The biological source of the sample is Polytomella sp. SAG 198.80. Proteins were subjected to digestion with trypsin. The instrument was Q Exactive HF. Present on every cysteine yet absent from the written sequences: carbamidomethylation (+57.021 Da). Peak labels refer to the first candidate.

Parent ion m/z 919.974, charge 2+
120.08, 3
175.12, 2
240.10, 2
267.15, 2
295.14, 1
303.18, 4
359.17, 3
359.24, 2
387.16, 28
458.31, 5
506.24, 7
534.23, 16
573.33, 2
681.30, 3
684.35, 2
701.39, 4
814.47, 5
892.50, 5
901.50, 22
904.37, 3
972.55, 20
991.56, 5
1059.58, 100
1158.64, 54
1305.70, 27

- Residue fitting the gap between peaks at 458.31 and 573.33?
  The difference is 115.02, which corresponds to aspartate (D), residue mass 115.03.

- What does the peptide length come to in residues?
  The peptide has 16 residues.

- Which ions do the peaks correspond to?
  Imm-F (120.08), y1 (175.12), b2 (240.10), internal-FF-28 (267.15), internal-FF (295.14), a3 (359.17), y3 (359.24), b3 (387.16), y4 (458.31), a4 (506.24), b4 (534.23), y5 (573.33), b5 (681.30), y6 (701.39), y8 (901.50), y9 (972.55), y10 (1059.58), y11 (1158.64)

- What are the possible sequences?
  (pyro)-QQFFFVSASIQDVLAR - 99%

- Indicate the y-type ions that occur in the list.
  y1, y3, y4, y5, y6, y8, y9, y10 and y11.